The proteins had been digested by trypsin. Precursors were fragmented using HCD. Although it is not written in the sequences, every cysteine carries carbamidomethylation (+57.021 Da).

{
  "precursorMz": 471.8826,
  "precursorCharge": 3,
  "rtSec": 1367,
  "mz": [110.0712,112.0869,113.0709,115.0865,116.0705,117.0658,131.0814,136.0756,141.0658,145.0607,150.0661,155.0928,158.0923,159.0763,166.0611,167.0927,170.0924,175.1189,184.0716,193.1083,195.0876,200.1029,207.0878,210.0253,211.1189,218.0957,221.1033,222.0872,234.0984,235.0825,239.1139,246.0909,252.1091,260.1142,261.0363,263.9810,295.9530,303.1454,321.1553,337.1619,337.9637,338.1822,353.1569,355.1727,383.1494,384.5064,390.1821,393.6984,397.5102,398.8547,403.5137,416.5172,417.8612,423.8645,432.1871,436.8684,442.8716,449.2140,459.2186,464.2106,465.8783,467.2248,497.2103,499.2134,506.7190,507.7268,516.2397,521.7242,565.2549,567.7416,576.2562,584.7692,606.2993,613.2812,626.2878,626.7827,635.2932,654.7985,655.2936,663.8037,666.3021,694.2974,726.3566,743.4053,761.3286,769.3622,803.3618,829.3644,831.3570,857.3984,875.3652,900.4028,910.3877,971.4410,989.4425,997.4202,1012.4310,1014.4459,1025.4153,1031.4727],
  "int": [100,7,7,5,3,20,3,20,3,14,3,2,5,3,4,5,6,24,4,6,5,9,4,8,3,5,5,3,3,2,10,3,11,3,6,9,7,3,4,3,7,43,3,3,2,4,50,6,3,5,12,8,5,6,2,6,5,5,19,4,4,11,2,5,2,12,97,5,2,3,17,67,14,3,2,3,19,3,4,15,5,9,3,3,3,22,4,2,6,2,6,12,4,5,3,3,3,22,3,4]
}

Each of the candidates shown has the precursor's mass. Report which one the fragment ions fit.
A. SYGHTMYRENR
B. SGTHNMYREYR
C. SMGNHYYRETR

SGTHNMYREYR, choice B. For the b and y ions, the match counts are 2 for A, 12 for B and 2 for C.

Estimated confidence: high, 99%
Fragment ions: 110.0712 immonium H | 516.2397 y7^2+ | 584.7692 y8^2+ | 390.1821 y8^3+ | 338.1822 y2 | 175.1189 y1 | 1014.4459 y7-17 | 769.3622 y5-17 | 117.0658 a2 | 136.0756 immonium Y | 459.2186 y6^2+ | 635.2932 y9^2+ | 576.2562 y8-17^2+ | 663.8037 y10^2+ | 145.0607 b2 | 606.2993 y4-17 | 900.4028 y6-17 | 507.7268 y7-17^2+ | 467.2248 y3 | 252.1091 internal HN | 239.1139 internal TH | 112.0869 immonium R-17 | 423.8645 y9^3+ | 393.6984 y5^2+ | 158.0923 y1-17 | 218.0957 internal NM-28 | 442.8716 y10^3+ | 449.2140 y3-18 | 221.1033 internal TH-18 | 465.8783 prec-18^3+ | 1031.4727 y7 | 655.2936 y10-17^2+ | 321.1553 y2-17 | 131.0814 internal GT-28 | 159.0763 internal GT | 626.7827 y9-17^2+ | 654.7985 y10-18^2+ | 211.1189 internal TH-28 | 353.1569 internal THN | 246.0909 internal NM | 141.0658 internal GT-18 | 497.2103 b5 | 565.2549 internal NMYR | 383.1494 internal HNM | 626.2878 y9-18^2+